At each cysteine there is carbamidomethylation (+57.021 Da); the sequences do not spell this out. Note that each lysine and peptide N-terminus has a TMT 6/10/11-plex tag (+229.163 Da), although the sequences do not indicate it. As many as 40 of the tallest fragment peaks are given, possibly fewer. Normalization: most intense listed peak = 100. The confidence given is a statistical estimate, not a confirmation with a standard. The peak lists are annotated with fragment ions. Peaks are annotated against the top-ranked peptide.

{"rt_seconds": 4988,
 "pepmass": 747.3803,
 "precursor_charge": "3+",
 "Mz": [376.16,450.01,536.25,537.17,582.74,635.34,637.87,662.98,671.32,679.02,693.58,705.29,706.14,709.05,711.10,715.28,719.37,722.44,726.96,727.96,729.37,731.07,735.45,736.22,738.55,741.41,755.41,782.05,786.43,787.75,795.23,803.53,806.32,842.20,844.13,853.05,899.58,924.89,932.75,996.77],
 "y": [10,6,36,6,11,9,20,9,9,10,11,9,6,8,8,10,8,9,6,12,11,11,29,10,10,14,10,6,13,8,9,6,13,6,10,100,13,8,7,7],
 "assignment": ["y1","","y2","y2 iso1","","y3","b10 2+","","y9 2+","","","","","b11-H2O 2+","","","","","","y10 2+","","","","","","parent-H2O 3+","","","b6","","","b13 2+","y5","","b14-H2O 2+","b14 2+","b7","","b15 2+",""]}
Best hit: SPSTAILCNTCGNVCK (fairly high)
Mods: only the fixed ones
Monoisotopic mass: 2239.1165 Da
Mass error: +1.2 ppm
Backbone bonds with an ion: 7 of 15
Organism: Homo sapiens
Measured neutral mass: 2239.119 Da
Order not shown by the fragments: S1-I6, C8-T10, G12-N13

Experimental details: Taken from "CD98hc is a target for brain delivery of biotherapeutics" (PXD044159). Sample from Homo sapiens. Protein digestion was performed with trypsin. Instrument: Orbitrap Fusion, CID. Expect fragment mass errors of up to 0.5 m/z.